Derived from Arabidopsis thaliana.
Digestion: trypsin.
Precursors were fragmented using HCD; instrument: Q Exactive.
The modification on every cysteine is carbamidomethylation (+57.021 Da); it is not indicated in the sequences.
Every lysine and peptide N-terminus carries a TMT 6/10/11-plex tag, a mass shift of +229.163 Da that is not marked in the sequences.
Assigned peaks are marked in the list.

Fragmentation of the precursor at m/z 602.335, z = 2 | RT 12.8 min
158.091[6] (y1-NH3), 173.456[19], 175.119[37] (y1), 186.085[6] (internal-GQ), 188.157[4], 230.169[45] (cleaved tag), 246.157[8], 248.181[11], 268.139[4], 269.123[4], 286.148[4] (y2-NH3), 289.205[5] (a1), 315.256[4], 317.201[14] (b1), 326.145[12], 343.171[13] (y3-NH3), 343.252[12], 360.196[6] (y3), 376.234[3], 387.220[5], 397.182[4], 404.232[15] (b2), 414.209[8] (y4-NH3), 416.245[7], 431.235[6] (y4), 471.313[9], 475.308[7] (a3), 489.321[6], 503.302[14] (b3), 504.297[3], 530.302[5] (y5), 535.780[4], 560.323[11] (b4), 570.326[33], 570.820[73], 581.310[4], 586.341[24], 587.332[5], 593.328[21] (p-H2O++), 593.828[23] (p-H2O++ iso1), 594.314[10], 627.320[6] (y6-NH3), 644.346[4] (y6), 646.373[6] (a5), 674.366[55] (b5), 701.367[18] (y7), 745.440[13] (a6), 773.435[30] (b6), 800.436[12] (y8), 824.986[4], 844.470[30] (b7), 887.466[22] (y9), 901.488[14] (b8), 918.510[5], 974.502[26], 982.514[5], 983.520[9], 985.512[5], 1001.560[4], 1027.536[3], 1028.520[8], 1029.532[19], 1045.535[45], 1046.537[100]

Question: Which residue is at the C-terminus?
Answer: Arginine [R].

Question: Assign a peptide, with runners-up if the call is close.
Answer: SSVGNVAGQR
Chance of being right: 99%